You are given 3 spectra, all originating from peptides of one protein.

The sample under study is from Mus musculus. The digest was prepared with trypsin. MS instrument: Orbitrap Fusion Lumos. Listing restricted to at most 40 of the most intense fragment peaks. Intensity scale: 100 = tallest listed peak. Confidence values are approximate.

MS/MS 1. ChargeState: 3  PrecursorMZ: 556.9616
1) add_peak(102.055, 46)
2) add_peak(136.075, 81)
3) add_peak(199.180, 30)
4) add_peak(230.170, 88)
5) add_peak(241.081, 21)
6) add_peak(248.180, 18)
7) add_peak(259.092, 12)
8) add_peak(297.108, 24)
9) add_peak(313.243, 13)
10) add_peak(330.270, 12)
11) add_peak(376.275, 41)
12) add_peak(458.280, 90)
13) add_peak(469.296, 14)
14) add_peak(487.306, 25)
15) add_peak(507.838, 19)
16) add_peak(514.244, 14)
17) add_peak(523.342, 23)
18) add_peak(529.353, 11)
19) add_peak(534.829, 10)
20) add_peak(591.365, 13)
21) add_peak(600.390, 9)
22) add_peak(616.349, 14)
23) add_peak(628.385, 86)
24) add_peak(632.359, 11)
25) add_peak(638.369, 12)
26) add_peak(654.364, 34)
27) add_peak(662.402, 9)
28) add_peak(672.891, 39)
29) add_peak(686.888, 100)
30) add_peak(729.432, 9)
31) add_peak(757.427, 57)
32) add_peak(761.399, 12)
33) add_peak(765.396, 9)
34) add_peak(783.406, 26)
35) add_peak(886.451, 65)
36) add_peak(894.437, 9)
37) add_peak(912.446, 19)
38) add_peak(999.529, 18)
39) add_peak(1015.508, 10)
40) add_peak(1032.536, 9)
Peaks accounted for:
297.108 → y2
654.364 → y3
783.406 → y4
912.446 → y5
458.280 → b2
628.385 → b4
757.427 → b5
1015.508 → b7
686.888 → b8++
765.396 → y4-H2O
894.437 → y5-H2O
529.353 → a3
600.390 → a4
729.432 → a5
241.081 → internal-EE-H2O
259.092 → internal-EE
469.296 → internal-EK[+229.1629]-H2O
487.306 → internal-EK[+229.1629]
616.349 → internal-EEK[+229.1629]
102.055 → imm(E)
136.075 → imm(Y)
230.170 → whole tag
Proposed peptides:
* [+229.1629]-IDVAEEEK[+229.1629]YD | 0.99

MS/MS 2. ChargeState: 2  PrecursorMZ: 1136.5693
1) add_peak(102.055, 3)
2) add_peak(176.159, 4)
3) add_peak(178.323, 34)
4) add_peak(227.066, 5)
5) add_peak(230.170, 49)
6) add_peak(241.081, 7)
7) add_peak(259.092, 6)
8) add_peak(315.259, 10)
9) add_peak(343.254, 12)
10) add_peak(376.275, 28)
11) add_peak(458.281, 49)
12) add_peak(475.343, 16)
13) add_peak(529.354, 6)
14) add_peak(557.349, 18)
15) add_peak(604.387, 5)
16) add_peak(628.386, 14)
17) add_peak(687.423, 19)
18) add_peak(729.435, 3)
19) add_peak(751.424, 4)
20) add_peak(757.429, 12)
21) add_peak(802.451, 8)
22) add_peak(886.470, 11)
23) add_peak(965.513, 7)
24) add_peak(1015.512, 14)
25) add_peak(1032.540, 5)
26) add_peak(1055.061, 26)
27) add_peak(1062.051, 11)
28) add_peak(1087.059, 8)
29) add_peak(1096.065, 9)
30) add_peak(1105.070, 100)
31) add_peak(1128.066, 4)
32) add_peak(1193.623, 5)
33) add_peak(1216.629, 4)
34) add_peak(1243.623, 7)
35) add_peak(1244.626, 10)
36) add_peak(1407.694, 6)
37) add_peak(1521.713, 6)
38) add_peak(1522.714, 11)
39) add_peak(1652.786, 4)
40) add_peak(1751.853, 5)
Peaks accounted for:
376.275 → y1
475.343 → y2
604.387 → y3
751.424 → y4
343.254 → b1
458.281 → b2
557.349 → b3
628.386 → b4
757.429 → b5
886.470 → b6
1015.512 → b7
1243.623 → b8
1521.713 → b10
687.423 → y4-CH4SO
802.451 → y5-CH4SO
965.513 → y6-CH4SO
1193.623 → y7-CH4SO
315.259 → a1
529.354 → a3
729.435 → a5
102.055 → imm(E)
230.170 → whole tag
1244.626 → b8 M+1
Proposed peptides:
* [+229.1629]-IDVAEEEK[+100.0160]YDM[+15.9949]EVK[+229.1629] | 0.90

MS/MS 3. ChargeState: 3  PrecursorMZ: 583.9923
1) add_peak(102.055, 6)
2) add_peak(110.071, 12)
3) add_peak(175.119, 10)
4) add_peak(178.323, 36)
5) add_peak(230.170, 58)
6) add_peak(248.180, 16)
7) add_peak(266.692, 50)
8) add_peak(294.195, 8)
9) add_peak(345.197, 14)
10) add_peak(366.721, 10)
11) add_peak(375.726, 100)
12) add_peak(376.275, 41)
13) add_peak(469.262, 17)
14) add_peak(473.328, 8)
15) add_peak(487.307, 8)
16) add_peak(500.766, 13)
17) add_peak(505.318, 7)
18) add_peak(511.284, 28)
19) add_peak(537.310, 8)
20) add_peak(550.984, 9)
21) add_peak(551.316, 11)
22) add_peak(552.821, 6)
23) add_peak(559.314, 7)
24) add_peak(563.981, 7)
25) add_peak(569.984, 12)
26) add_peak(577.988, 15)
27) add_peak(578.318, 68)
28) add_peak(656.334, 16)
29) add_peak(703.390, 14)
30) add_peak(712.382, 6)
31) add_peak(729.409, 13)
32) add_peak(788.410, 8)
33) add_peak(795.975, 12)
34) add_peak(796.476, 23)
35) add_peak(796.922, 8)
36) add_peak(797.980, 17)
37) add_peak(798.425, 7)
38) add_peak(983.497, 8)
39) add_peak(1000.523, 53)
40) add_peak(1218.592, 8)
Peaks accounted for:
376.275 → y1
266.692 → y2++
375.726 → y3++
511.284 → y6++
703.390 → y9++
469.262 → y9+++
345.197 → b1
729.409 → b4
1000.523 → b7
500.766 → b7++
1218.592 → b8
712.382 → b4-NH3
983.497 → b7-NH3
577.988 → parent-H2O+++
578.318 → parent-NH3+++
230.170 → whole tag
Proposed peptides:
* [+229.1629]-DLRDVGDW[+31.9898]RK[+229.1629] | 0.90

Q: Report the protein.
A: Troponin I, fast skeletal muscle (Tnni2, P13412).

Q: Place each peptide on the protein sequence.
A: IDVAEEEKYD (72-81), IDVAEEEKYDMEVK (72-85), DLRDVGDWRK (154-163).

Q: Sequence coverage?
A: The sequence coverage is 24 of 182 residues, equal to 13%.